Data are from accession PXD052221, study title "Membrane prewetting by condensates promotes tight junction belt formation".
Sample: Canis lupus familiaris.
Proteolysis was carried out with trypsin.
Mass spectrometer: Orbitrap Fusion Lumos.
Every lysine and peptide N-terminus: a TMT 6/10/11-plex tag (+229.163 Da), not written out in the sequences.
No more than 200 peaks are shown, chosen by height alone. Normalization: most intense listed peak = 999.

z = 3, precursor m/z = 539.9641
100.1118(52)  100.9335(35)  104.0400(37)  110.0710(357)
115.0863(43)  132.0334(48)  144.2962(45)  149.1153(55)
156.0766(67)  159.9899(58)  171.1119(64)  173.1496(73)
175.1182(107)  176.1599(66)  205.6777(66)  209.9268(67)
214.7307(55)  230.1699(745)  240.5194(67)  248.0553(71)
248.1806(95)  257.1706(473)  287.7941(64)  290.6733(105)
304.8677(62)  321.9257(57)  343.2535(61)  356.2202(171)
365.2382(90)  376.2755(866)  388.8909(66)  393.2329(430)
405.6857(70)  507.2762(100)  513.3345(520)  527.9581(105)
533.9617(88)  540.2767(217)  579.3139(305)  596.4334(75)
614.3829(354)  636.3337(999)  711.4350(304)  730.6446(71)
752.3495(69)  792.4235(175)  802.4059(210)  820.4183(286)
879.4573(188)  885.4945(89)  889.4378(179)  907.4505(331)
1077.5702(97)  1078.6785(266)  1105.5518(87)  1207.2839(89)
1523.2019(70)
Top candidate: YWGPSSPTHK
Estimated probability: 99%
Mass error: -0.7 ppm
Intensity explained: 72%
Residues the ladder does not order: none
Annotated peaks: 636.3337 b3, 376.2755 y1, 230.1699 tag ion, 513.3345 y2, 257.1706 y2^2+, 393.2329 b1, 110.0710 H immonium, 614.3829 y3, 907.4505 b6, 579.3139 b2, 711.4350 y4, 820.4183 b5, 802.4059 b5-18, 879.4573 a6, 889.4378 b6-18, 792.4235 a5, 356.2202 y4^2+, 365.2382 a1, 885.4945 y6, 533.9617 prec-18^3+, 1105.5518 b8